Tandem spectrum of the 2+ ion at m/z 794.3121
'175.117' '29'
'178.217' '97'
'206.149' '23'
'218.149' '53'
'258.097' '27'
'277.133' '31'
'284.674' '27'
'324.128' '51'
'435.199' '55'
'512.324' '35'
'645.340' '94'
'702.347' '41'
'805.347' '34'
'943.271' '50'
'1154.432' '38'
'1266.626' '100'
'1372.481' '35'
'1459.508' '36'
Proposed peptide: KSC(cam)C(cam)SC(cam)C(cam)PLGC(cam)AK
Conf.: highly likely, 90%
Also possible: none close
Chemical formula: C59H102N20O21S5
Cleavages seen: 6 of 12
Assignments:
218.15  y2
435.20  y4
645.34  y6
805.35  y7
943.27  b7
1372.48  y11
1459.51  y12

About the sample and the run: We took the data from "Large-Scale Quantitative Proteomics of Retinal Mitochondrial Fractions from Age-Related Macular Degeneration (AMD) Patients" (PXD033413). The sample material stems from Homo sapiens. The sample: material: retinal pigment epithelium, organelle-enriched fraction; clinical group: no AMD (Minnesota Grading System stage 1). Protease: trypsin. Instrument of acquisition: Orbitrap Fusion Lumos.